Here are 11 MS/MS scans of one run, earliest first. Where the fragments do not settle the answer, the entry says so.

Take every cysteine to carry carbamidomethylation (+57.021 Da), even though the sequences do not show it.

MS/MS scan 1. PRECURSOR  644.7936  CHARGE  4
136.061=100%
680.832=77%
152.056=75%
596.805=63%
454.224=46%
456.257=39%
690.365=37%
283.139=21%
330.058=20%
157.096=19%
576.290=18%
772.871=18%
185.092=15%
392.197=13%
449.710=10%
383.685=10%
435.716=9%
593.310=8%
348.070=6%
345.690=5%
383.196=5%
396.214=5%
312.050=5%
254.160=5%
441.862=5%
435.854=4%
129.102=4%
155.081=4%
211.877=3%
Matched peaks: {"y_4": 456.257, "y_5 +H": 593.310, "y_6 +P": 690.365, "y_6^2": 345.690, "y_7^2 +T": 396.214, "y_13^2": 680.832, "y_13^3": 454.224, "y_15^2 +PS": 772.871, "b_3 +EPR": 383.196, "y_2-H2O": 185.092, "b_5-H2O": 576.290, "internal PG": 155.081, "internal PR": 254.160, "internal PGQ": 283.139}
Candidate: EPRPNSS(ph)PSPSPGQASETPHPRPS
Match confidence: 0.40
Next best: EPRPNSSPS(ph)PSPGQASETPHPRPS (0.35); EPRPNS(ph)SPSPSPGQASETPHPRPS (0.10)

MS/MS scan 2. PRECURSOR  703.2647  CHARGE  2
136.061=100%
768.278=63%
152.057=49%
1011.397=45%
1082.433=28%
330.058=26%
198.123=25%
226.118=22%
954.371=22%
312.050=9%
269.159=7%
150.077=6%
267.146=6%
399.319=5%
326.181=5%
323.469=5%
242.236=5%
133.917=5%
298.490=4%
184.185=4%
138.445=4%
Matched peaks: {"y_6": 768.278, "y_8 +SV": 954.371, "y_9 +G": 1011.397, "y_10 +A": 1082.433, "b_3-H3PO4": 226.118}
Candidate: GS(ph)VAGSVGCCSER
Match confidence: 0.90

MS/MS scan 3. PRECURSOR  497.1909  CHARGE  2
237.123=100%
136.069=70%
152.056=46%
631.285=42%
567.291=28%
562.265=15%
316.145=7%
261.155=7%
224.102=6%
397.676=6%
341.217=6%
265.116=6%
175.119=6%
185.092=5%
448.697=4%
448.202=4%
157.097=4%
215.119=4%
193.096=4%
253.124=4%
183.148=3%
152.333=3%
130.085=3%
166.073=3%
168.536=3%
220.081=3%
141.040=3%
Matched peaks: {"y_2 +NK": 261.155, "y_4^2 +PM(ox)": 253.124, "y_5 +G": 562.265, "b_2 +TY": 265.116, "y_1-NH3": 130.085, "y_6-H3PO4": 631.285, "y_6-H3PO4^2": 316.145, "y_7-H3PO4^2": 397.676, "a_2": 237.123, "parent-H3PO4^2": 448.202}
Candidate: TYS(ph)GPM(ox)NK
Match confidence: 0.99

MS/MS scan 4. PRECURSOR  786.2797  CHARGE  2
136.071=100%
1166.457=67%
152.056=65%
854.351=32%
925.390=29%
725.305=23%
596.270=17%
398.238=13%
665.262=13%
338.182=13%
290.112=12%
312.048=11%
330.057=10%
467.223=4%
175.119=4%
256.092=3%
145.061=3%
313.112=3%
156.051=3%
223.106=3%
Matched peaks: {"y_1 +R": 175.119, "y_2 +Y": 338.182, "y_3 +E": 467.223, "y_4 +E": 596.270, "y_5 +E": 725.305, "y_6 +E": 854.351, "y_7 +A": 925.390, "b_2 +GS": 145.061, "y_10-H3PO4": 1166.457, "y_11-H3PO4^2": 665.262, "b_3-H2O": 290.112}
Candidate: GSYGS(ph)DAEEEEYR
Match confidence: 0.99

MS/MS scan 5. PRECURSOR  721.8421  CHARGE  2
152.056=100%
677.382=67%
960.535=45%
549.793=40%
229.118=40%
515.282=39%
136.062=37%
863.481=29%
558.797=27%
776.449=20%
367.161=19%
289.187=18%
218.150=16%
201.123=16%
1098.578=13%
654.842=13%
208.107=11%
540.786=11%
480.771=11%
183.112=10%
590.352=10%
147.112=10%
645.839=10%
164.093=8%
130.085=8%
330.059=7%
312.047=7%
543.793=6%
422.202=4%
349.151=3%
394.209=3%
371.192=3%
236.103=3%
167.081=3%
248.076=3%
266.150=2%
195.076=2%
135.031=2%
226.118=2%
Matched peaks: {"y_1 +K": 147.112, "y_2 +A": 218.150, "y_3 +A": 289.187, "y_6 +STL": 590.352, "y_7 +S": 677.382, "y_8 +V": 776.449, "y_9 +S": 863.481, "y_10 +P": 960.535, "y_10^2": 480.771, "b_2 +LD": 229.118, "y_1-NH3": 130.085, "y_11-H3PO4^2": 515.282, "y_12-H3PO4^2": 558.797, "a_2": 201.123, "internal PSVS": 371.192}
Candidate: LDSS(ph)PSVSSTLAAK
Match confidence: 0.95

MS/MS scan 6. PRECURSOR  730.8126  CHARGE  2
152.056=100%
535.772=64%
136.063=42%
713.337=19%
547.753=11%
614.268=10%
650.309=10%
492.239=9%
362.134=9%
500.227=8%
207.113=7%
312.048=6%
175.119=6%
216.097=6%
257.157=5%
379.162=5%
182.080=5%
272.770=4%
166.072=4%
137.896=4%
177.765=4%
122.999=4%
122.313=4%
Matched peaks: {"y_1 +Y": 182.080, "b_4": 500.227, "b_6 +GG": 614.268, "b_7 +V": 713.337, "y_3-H3PO4": 379.162, "y_4-H3PO4": 492.239, "y_6-H3PO4": 650.309, "a_2": 207.113}
Candidate: AYQHGGVTGLS(ph)QY
Match confidence: 0.80
Next best: AYQHGGVT(ph)GLSQY (0.15)

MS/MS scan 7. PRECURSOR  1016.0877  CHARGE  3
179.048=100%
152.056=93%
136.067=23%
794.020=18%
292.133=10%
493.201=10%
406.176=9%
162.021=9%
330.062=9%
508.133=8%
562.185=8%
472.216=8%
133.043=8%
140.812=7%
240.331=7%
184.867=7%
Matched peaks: {"y_1 +C": 179.048, "y_2 +L": 292.133, "y_4 +GG": 406.176, "y_5 +S": 493.201, "imm. C(cam)": 133.043}
Candidate: S(ph)PATPQAKPDGVTATAADEEEDEYSGGLC
Match confidence: 0.25
Next best: SPAT(ph)PQAKPDGVTATAADEEEDEYSGGLC (0.15); SPATPQAKPDGVTAT(ph)AADEEEDEYSGGLC (0.05)

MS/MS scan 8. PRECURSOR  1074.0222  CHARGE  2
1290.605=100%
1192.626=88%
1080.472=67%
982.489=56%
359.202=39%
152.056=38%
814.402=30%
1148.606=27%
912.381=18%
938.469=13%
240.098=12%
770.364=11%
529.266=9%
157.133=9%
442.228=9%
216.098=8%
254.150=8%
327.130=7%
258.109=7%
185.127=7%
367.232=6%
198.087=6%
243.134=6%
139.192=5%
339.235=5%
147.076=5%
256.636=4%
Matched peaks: {"y_3 +PSR": 359.202, "y_8": 912.381, "y_10 +PA": 1080.472, "y_12 +PL": 1290.605, "b_2 +AL": 185.127, "b_4 +EQ": 442.228, "b_5 +S": 529.266, "y_8-H3PO4": 814.402, "y_10-H3PO4": 982.489, "y_12-H3PO4": 1192.626, "a_2": 157.133, "internal QS-H2O": 198.087, "internal QS": 216.098, "internal EQ-H2O": 240.098, "internal LE": 243.134, "internal EQ": 258.109}
Candidate: ALEQSQSLPLPAPTSTS(ph)PSR
Match confidence: 0.70
Next best: ALEQSQSLPLPAPTS(ph)TSPSR (0.10)

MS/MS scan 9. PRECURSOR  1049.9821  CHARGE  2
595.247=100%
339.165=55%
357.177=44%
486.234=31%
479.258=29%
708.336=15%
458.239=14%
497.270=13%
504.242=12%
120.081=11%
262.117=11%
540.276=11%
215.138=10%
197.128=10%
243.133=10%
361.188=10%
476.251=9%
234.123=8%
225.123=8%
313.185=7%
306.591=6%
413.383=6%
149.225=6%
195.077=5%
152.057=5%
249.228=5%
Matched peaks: {"y_5": 595.247, "y_6 +L": 708.336, "b_2 +EL": 243.133, "b_3 +N": 357.177, "b_4 +F": 504.242, "y_3-H3PO4": 313.185, "y_5-H3PO4": 497.270, "b_2-H2O": 225.123, "b_3-H2O": 339.165, "b_4-H2O": 486.234, "a_2": 215.138, "a_4": 476.251, "internal NF-CO": 234.123, "internal NF": 262.117, "internal NFV": 361.188, "imm. F": 120.081}
Candidate: ELNFVTDSVEQELPSS(ph)PK
Match confidence: 0.80
Next best: ELNFVTDSVEQELPS(ph)SPK (0.05)

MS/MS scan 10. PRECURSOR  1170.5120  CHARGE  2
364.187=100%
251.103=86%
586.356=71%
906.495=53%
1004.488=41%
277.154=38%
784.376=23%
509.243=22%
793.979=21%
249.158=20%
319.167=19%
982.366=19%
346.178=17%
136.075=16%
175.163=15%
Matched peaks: {"y_5": 586.356, "y_9": 1004.488, "b_2 +SY": 251.103, "b_3 +L": 364.187, "y_9-H3PO4": 906.495, "b_3-H2O": 346.178, "b_4-H2O": 509.243, "internal YL-CO": 249.158, "internal YL": 277.154, "imm. Y": 136.075}
Candidate: SYLYLS(ph)PSGNSSPPGS(ph)PTLQK
Match confidence: 0.35
Next best: SYLYLSPSGNSS(ph)PPGS(ph)PTLQK (0.15); SYLYLSPS(ph)GNSSPPGS(ph)PTLQK (0.05)

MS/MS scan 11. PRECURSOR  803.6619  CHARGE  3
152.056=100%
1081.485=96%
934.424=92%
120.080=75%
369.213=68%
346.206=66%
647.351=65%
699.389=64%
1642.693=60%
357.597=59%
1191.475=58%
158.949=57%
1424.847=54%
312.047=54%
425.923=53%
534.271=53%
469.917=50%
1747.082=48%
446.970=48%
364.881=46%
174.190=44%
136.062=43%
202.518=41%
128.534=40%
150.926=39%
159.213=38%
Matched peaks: {"y_4": 346.206, "y_6 +GM": 534.271, "y_7 +L": 647.351, "y_10 +DGD": 934.424, "y_11 +F": 1081.485, "b_4": 369.213, "imm. F": 120.080}
Candidate: SPLAPS(ph)EGAGS(ph)DVFDGDLGMGAAK
Match confidence: 0.50
Next best: S(ph)PLAPS(ph)EGAGSDVFDGDLGMGAAK (0.30); S(ph)PLAPSEGAGS(ph)DVFDGDLGMGAAK (0.10)

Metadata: In terms of species, the sample is from Homo sapiens. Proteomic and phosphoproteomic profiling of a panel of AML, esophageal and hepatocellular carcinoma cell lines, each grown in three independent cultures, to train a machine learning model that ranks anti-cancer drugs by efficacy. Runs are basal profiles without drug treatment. Experimental condition: material: cancer cell line. Digest: trypsin. Data acquired on Q Exactive Plus.